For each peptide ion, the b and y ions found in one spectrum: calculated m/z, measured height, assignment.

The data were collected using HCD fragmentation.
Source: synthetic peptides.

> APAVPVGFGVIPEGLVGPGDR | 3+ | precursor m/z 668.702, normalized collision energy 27
339.203  0.11 [b4+] / 444.220  0.20 [y4+]
498.759  1.00 [y10++] / 501.242  0.63 [y5+]
535.324  0.06 [b6+] / 555.301  0.06 [y11++]
600.310  0.28 [y6+] / 713.394  0.06 [y7+]
770.416  0.19 [y8+] / 796.435  0.15 [b9+]
895.504  0.59 [b10+] / 899.458  0.11 [y9+]
996.511  0.84 [y10+] / 1008.588  0.56 [b11+]
1291.704  0.08 [b14+]

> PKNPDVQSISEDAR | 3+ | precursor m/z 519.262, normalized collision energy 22
175.119  0.01 [y1+] / 226.155  0.06 [b2+]
246.156  0.25 [y2+] / 276.642  0.05 [b5++]
289.132  0.07 [y5++] / 326.177  0.10 [b6++]
340.198  0.03 [b3+] / 345.674  0.09 [y6++]
361.183  0.06 [y3+] / 389.190  0.06 [y7++]
390.206  0.36 [b7++] / 433.722  0.24 [b8++]
453.220  0.11 [y8++] / 490.264  0.23 [b9++]
502.754  0.06 [y9++] / 533.780  0.09 [b10++]
552.278  0.08 [b5+] / 577.258  1.00 [y5+]
598.301  0.03 [b11++] / 608.794  0.03 [y11++]
651.346  0.09 [b6+] / 655.815  0.18 [b12++]
665.815  0.04 [y12++] / 690.342  0.16 [y6+]
691.333  0.04 [b13++] / 729.863  0.03 [y13++]
777.374  0.37 [y7+] / 779.405  0.07 [b7+]
866.437  0.08 [b8+] / 905.432  0.05 [y8+]
979.521  0.02 [b9+]

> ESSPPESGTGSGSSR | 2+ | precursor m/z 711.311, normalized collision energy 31
175.119  0.01 [y1+] / 217.082  0.01 [b2+]
262.151  0.01 [y2+] / 304.114  0.01 [b3+]
349.183  0.01 [y3+] / 401.167  0.01 [b4+]
406.204  0.01 [y4+] / 493.237  0.01 [y5+]
498.219  0.01 [b5+] / 511.231  0.09 [y11++]
550.258  0.03 [y6+] / 559.757  1.00 [y12++]
603.273  0.07 [y13++] / 627.262  0.01 [b6+]
651.306  0.02 [y7+] / 708.327  0.07 [y8+]
714.294  0.01 [b7+] / 795.359  0.09 [y9+]
924.402  0.04 [y10+] / 1021.454  0.18 [y11+]
1118.507  0.06 [y12+] / 1205.539  0.01 [y13+]

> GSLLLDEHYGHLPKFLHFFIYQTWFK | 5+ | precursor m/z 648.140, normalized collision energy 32
145.061  0.61 [b2+] / 147.113  0.55 [y1+]
258.145  0.40 [b3+] / 294.181  0.63 [y2+]
371.229  0.17 [b4+] / 436.719  0.12 [y6++]
480.261  0.34 [y3+] / 493.261  0.06 [y7++]
520.944  0.08 [b14+++] / 569.967  0.12 [b15+++]
581.308  0.52 [y4+] / 602.324  0.06 [y13+++]
607.661  0.18 [b16+++] / 634.675  0.21 [y14+++]
640.329  0.08 [y9++] / 702.370  0.08 [b18+++]
708.859  0.18 [y10++] / 709.367  0.50 [y5+]
737.063  0.09 [y17+++] / 765.401  0.12 [y11++]
780.912  0.11 [b14++] / 791.417  0.22 [y18+++]
837.104  0.14 [y19+++] / 838.935  0.14 [y12++]
872.430  1.00 [y6+] / 880.118  0.13 [y20+++]
918.460  0.64 [y21+++] / 919.811  0.16 [b23+++]
951.509  0.63 [y14++] / 956.155  0.52 [y22+++]
985.514  0.66 [y7+] / 1132.583  0.53 [y8+]
1186.623  0.09 [y18++] / 1279.651  0.24 [y9+]
1416.710  0.10 [y10+]

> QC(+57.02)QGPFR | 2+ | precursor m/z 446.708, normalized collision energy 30
175.119  0.30 [y1+] / 289.096  0.14 [b2+]
302.664  0.01 [y5++] / 322.187  0.09 [y2+]
382.679  0.04 [y6++] / 419.240  0.35 [y3+]
476.262  1.00 [y4+] / 604.320  0.66 [y5+]
718.298  0.01 [b6+] / 764.351  0.17 [y6+]

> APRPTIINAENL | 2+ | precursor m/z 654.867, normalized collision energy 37
132.102  0.12 [y1+] / 169.097  0.25 [b2+]
246.145  0.22 [y2+] / 325.198  0.18 [b3+]
375.237  0.05 [b7++] / 432.259  0.23 [b8++]
467.777  0.12 [b9++] / 523.299  0.19 [b5+]
636.383  1.00 [b6+] / 673.352  0.06 [y6+]
749.467  0.69 [b7+] / 863.510  0.71 [b8+]
934.547  0.28 [b9+] / 1063.589  0.56 [b10+]
1177.632  0.06 [b11+]

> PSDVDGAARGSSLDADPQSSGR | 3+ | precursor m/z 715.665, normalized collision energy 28
175.119  0.02 [y1+] / 185.092  0.22 [b2+]
232.140  0.01 [y2+] / 300.119  0.35 [b3+]
316.162  0.26 [y6++] / 319.172  0.01 [y3+]
373.675  0.03 [y7++] / 399.187  0.20 [b4+]
406.204  0.05 [y4+] / 435.209  0.03 [b9++]
463.720  0.01 [b10++] / 507.236  0.02 [b11++]
514.214  0.24 [b5+] / 523.249  0.01 [y10++]
534.263  0.03 [y5+] / 550.752  0.06 [b12++]
607.294  0.06 [b13++] / 631.316  1.00 [y6+]
642.273  0.02 [b7+] / 664.807  0.23 [b14++]
700.326  0.07 [b15++] / 713.310  0.01 [b8+]
716.842  0.11 [y14++] / 746.343  0.08 [y7+]
752.361  0.07 [y15++] / 757.840  0.53 [b16++]
787.880  0.05 [y16++] / 816.390  0.49 [y17++]
817.380  0.31 [y8+] / 869.411  0.01 [b9+]
870.395  0.02 [b18++] / 873.904  0.70 [y18++]
923.438  0.24 [y19++] / 932.407  0.11 [y9+]
980.951  0.53 [y20++] / 1013.465  0.01 [b11+]
1024.467  0.63 [y21++] / 1045.491  0.02 [y10+]
1100.497  0.02 [b12+] / 1132.523  0.01 [y11+]
1213.581  0.02 [b13+] / 1219.555  0.01 [y12+]
1276.576  0.01 [y13+] / 1399.645  0.02 [b15+]
1514.672  0.05 [b16+]

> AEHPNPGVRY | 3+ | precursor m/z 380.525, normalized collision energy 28
169.577  0.01 [b3++] / 182.081  0.04 [y1+]
201.087  0.04 [b2+] / 219.129  0.01 [y3++]
275.124  0.07 [b5++] / 296.166  1.00 [y5++]
323.651  0.01 [b6++] / 338.146  0.54 [b3+]
338.182  0.08 [y2+] / 352.162  0.02 [b7++]
353.188  0.01 [y6++] / 401.714  0.05 [y7++]
435.199  0.03 [b4+] / 437.251  0.36 [y3+]
470.243  0.05 [y8++] / 479.746  0.01 [b9++]
494.272  0.77 [y4+] / 534.765  0.03 [y9++]
549.242  0.36 [b5+] / 591.325  0.43 [y5+]
703.316  0.01 [b7+] / 705.368  0.02 [y6+]
802.421  0.10 [y7+]

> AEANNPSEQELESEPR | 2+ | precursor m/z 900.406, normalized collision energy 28
175.119  0.02 [y1+] / 201.087  0.15 [b2+]
272.124  0.06 [b3+] / 272.172  0.34 [y2+]
386.167  0.07 [b4+] / 401.214  0.06 [y3+]
488.246  0.20 [y4+] / 500.210  0.16 [b5+]
597.263  0.01 [b6+] / 617.289  0.17 [y5+]
650.804  0.26 [y11++] / 707.826  0.06 [y12++]
730.373  0.14 [y6+] / 764.847  0.01 [y13++]
800.366  0.02 [y14++] / 813.337  0.03 [b8+]
859.416  0.14 [y7+] / 941.396  0.01 [b9+]
987.474  0.22 [y8+] / 1070.438  0.02 [b10+]
1116.517  0.11 [y9+] / 1183.523  0.01 [b11+]
1203.549  0.14 [y10+] / 1300.602  1.00 [y11+]
1312.565  0.01 [b12+] / 1414.645  0.12 [y12+]
1528.687  0.04 [y13+] / 1599.724  0.02 [y14+]

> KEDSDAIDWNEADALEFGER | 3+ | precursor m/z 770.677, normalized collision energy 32
175.119  0.24 [y1+] / 187.090  0.09 [b3++]
258.145  0.09 [b2+] / 304.162  0.05 [y2+]
361.183  0.26 [y3+] / 373.172  0.06 [b3+]
508.251  0.75 [y4+] / 575.231  0.20 [b5+]
587.754  0.07 [b10++] / 637.294  0.94 [y5+]
646.268  0.33 [b6+] / 652.276  0.13 [b11++]
750.378  0.69 [y6+] / 759.352  0.64 [b7+]
821.415  0.68 [y7+] / 874.379  0.76 [b8+]
936.442  1.00 [y8+] / 1007.479  0.75 [y9+]
1060.458  0.28 [b9+] / 1136.522  0.23 [y10+]
1174.501  0.17 [b10+] / 1250.565  0.16 [y11+]
1560.645  0.05 [b14+]

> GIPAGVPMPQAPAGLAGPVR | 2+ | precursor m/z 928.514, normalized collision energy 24
175.119  0.02 [y1+] / 268.166  0.01 [b3+]
339.203  0.02 [b4+] / 396.224  0.05 [b5+]
428.262  0.02 [y4+] / 495.293  0.45 [b6+]
499.299  0.02 [y5+] / 567.325  0.18 [y12++]
592.345  0.01 [b7+] / 681.372  0.35 [y14++]
723.386  0.07 [b8+] / 730.906  0.05 [y15++]
759.417  0.04 [y16++] / 837.494  0.08 [y9+]
843.461  0.83 [y18++] / 908.531  0.03 [y10+]
948.497  0.01 [b10+] / 1019.534  0.02 [b11+]
1133.643  0.19 [y12+] / 1264.683  0.02 [y13+]
1361.736  1.00 [y14+] / 1460.804  0.02 [y15+]
1517.826  0.02 [y16+]

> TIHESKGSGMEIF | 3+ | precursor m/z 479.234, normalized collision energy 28
166.086  1.00 [y1+] / 215.139  0.08 [b2+]
279.170  0.06 [y2+] / 352.198  0.11 [b3+]
377.198  0.01 [b7++] / 420.714  0.01 [b8++]
449.225  0.01 [b9++] / 481.241  0.07 [b4+]
514.745  0.17 [b10++] / 568.273  0.03 [b5+]
579.266  0.48 [b11++] / 635.808  0.09 [b12++]
696.367  0.03 [b6+] / 753.389  0.02 [b7+]
840.421  0.02 [b8+] / 1028.483  0.03 [b10+]
1157.526  0.13 [b11+]

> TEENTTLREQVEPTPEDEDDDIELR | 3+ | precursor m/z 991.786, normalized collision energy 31
175.119  0.18 [y1+] / 231.098  0.47 [b2+]
288.203  0.27 [y2+] / 360.140  0.10 [b3+]
417.246  0.10 [y3+] / 474.183  0.09 [b4+]
530.330  0.24 [y4+] / 601.786  0.09 [b10++]
645.357  0.21 [y5+] / 673.291  1.00 [y11++]
723.815  0.07 [y12++] / 760.384  0.24 [y6+]
772.342  0.11 [y13++] / 875.411  0.22 [y7+]
927.939  0.07 [b16++] / 945.464  0.12 [b8+]
1004.453  0.24 [y8+] / 1074.506  0.13 [b9+]
1119.480  0.35 [y9+] / 1202.565  0.18 [b10+]
1248.523  0.15 [y10+] / 1250.588  0.13 [y21++]
1301.633  0.17 [b11+] / 1345.575  0.99 [y11+]
1430.676  0.64 [b12+] / 1446.623  0.08 [y12+]
1543.676  0.35 [y13+] / 1628.776  0.10 [b14+]

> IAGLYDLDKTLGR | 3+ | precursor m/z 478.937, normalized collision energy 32
175.119  0.08 [y1+] / 185.128  0.37 [b2+]
232.140  0.14 [y2+] / 242.150  0.32 [b3+]
287.687  0.04 [y5++] / 345.224  0.11 [y3+]
355.234  0.01 [b4+] / 401.743  0.19 [y7++]
446.272  0.35 [y4+] / 459.256  0.33 [y8++]
540.788  0.89 [y9++] / 574.367  0.53 [y5+]
597.330  0.24 [y10++] / 625.841  1.00 [y11++]
630.845  0.01 [b12++] / 633.324  0.02 [b6+]
661.359  0.95 [y12++] / 689.394  0.58 [y6+]
802.478  0.42 [y7+] / 917.505  0.70 [y8+]
1080.568  0.41 [y9+] / 1090.578  0.01 [b10+]
1193.652  0.01 [y10+] / 1250.674  0.01 [y11+]